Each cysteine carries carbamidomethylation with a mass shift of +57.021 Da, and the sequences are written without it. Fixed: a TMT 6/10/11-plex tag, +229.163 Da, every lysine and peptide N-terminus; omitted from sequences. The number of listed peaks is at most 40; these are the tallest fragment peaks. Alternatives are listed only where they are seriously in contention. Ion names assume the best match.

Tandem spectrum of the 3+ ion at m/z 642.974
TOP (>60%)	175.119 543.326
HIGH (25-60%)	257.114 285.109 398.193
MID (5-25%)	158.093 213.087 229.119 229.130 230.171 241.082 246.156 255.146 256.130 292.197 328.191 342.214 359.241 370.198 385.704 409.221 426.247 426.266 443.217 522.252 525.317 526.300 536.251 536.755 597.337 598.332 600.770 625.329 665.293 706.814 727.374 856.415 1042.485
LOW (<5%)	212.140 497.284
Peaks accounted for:
- 175.119: y1 +R
- 426.247: y4 +PGP
- 497.284: y5 +A
- 598.332: y6 +T
- 727.374: y7 +E
- 856.415: y8 +E
- 1042.485: y10 +GE
- 328.191: b4++
- 385.704: b5++ +D
- 443.217: b6++ +D
- 536.251: b8++ +GE
- 600.770: b9++ +E
- 665.293: b10++ +E
- 158.093: y1-NH3
- 255.146: y2-NH3
- 409.221: y4-NH3
- 426.266: b2-NH3
- 706.814: b11-H2O++
- 213.087: internal PD
- 230.171: whole tag
- 536.755: b8++ isotope
Best match: RGPDDDGEEETAPGPR
Match confidence: 99%
Alternative assignments: none close
PTMs: only the fixed ones | Calculated monoisotopic mass: 1925.8918 Da | From protein: Protein tweety homolog 3 (Ttyh3, Q6P5F7) | Protein positions: 417-432 | Species: Mus musculus

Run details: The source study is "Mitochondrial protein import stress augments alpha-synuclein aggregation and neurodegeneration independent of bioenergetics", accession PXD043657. The specimen is from Mus musculus. Sample conditions: material: spinal cord, Triton X-100 insoluble fraction; extract: 0.5% Triton X-100 insoluble fraction. The protein sample was treated with trypsin for digestion. The instrument in this experiment was Orbitrap Fusion Lumos.